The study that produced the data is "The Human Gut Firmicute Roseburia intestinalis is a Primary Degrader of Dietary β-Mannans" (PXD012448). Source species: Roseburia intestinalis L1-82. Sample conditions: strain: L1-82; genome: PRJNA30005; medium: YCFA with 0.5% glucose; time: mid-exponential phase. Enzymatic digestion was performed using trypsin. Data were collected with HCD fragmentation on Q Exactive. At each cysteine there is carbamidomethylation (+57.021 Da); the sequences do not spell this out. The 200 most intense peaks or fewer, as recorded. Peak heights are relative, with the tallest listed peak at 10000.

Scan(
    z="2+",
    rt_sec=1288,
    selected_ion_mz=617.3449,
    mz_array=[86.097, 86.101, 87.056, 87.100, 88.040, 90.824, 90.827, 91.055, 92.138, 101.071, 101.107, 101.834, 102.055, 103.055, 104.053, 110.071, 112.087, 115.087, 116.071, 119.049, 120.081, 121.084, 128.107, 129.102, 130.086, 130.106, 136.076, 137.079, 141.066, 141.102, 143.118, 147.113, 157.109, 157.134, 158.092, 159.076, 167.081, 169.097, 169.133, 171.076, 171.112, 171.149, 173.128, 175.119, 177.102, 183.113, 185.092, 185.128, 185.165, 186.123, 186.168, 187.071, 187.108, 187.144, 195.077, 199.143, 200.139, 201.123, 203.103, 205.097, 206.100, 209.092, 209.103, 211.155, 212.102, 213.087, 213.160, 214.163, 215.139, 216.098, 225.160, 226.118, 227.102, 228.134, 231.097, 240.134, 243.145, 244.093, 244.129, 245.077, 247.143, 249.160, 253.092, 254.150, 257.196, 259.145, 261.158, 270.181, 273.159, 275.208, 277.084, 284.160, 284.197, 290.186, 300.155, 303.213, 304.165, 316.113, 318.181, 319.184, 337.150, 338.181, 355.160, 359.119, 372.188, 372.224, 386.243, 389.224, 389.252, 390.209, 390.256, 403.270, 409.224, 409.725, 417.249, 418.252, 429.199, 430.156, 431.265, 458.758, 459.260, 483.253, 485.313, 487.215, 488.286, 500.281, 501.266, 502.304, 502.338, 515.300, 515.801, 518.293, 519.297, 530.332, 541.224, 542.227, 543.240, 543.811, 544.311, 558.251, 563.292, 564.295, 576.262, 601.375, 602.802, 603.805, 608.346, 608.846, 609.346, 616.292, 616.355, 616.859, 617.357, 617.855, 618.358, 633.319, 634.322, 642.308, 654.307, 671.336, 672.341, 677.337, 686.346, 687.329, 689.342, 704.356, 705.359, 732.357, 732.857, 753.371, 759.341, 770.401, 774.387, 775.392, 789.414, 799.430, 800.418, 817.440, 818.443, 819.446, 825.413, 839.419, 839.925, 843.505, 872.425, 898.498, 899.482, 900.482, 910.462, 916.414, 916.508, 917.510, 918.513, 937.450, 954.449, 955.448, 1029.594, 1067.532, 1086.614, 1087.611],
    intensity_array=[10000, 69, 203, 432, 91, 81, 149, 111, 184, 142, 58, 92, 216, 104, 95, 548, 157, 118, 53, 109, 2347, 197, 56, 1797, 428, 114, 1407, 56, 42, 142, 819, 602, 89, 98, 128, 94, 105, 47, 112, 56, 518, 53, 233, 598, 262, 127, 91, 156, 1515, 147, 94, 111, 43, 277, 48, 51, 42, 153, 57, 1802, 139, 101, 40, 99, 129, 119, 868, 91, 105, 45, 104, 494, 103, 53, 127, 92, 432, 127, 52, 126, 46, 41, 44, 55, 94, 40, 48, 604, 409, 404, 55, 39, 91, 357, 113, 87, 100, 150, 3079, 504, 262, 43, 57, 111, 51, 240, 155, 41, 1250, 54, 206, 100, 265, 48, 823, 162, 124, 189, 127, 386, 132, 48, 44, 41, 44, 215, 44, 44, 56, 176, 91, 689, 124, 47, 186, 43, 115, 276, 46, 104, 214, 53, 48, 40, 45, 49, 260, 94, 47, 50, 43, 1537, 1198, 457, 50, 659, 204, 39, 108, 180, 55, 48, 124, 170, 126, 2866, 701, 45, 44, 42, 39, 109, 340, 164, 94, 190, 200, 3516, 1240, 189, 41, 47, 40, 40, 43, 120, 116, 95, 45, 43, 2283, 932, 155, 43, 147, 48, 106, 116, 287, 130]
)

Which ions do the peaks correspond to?
86.097,imm L/I
87.056,imm N
87.100,imm L/I 13C
88.040,imm D
101.107,imm K
102.055,imm E
120.081,imm F
121.084,imm F 13C
129.102,y1-H2O
130.086,y1-NH3
130.106,y1-H2O 13C
143.118,internal GI-CO
147.113,y1
157.134,internal IA-CO
159.076,internal AD-CO
171.112,internal GI
177.102,a2
185.128,internal IA
185.165,internal IV-CO
186.168,internal IV-CO 13C
187.071,internal AD
205.097,b2
206.100,b2 13C
213.160,internal IV
214.163,internal IV 13C
216.098,internal EN-CO
243.145,internal NK
244.093,internal EN
245.077,internal DE
257.196,y2-H2O
270.181,internal GIV
275.208,y2
284.197,internal VIA
290.186,a3
300.155,internal IAD
316.113,internal ADE
318.181,b3
319.184,b3 13C
359.119,internal DEN
372.188,internal ENK
372.224,y3-NH3
389.252,y3
390.256,y3 13C
409.224,y7²⁺
409.725,y7²⁺ 13C
417.249,b4
418.252,b4 13C
429.199,internal IADE
430.156,internal ADEN
458.758,y8²⁺
459.260,y8²⁺ 13C
487.215,internal DENK
500.281,y4-H2O
501.266,y4-NH3
502.338,a5
515.300,y9²⁺
515.801,y9²⁺ 13C
518.293,y4
519.297,y4 13C
530.332,b5
543.811,y10²⁺
544.311,y10²⁺ 13C
601.375,b6
633.319,y5
686.346,y6-H2O
687.329,y6-NH3
704.356,y6
705.359,y6 13C
799.430,y7-H2O
800.418,y7-NH3
817.440,y7
818.443,y7 13C
819.446,y7 13C2
898.498,y8-H2O
899.482,y8-NH3
900.482,y8-NH3 13C
916.508,y8
917.510,y8 13C
918.513,y8 13C2
1029.594,y9
1086.614,y10
1087.611,y10 13C

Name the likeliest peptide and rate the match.
FGIVIADENKK, probability 99%
Likely co-fragmented peptide: VYKENIYYPNPQYR (3+, m/z 616.31): y1 175.119, y2 338.181, y4 563.292, b5 634.322, y5 677.337, y6 774.387, b7 910.462, y7 937.450